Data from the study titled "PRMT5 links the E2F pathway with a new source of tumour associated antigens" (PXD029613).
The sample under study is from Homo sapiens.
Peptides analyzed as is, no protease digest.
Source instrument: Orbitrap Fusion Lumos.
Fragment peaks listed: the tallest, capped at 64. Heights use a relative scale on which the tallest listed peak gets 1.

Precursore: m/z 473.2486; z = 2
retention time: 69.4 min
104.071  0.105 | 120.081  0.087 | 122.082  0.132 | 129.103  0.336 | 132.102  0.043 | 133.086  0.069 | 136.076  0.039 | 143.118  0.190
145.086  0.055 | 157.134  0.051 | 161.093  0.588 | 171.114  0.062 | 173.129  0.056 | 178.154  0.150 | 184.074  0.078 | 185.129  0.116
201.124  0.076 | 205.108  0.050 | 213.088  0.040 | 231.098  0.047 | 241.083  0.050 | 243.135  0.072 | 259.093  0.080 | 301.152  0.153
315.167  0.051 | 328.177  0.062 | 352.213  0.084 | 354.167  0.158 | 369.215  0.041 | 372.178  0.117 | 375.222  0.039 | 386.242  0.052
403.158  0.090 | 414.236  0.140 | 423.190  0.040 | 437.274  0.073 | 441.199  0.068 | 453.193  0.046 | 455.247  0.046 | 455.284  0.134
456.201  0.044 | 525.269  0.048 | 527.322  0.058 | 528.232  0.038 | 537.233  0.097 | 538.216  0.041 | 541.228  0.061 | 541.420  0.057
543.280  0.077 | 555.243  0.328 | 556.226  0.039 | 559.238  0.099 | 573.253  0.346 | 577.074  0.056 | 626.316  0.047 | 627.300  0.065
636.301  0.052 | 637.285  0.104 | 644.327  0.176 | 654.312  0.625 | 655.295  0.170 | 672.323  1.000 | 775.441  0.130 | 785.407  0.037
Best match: EELSNVLAA (0.99)
Mods: none
Chemical formula: C40H68N10O16
Calculated mass: 944.4815 Da
Intensity explained: 59%
Bond coverage: 5 of 8
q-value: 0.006
Protein's organism: Homo sapiens
Neutral mass: 944.483 Da
Fragment annotation:
157.134,internal LA-CO
161.093,y2
173.129,internal LS-CO
185.129,internal LA
201.124,internal LS
231.098,a2
241.083,b2-H2O
243.135,internal EL
259.093,b2
301.152,internal SNV
315.167,internal LSN
354.167,b3-H2O
372.178,b3
414.236,internal LSNV
441.199,b4-H2O
555.243,b5-H2O
556.226,b5-NH3
573.253,b5
644.327,a6
654.312,b6-H2O
655.295,b6-NH3
672.323,b6
785.407,b7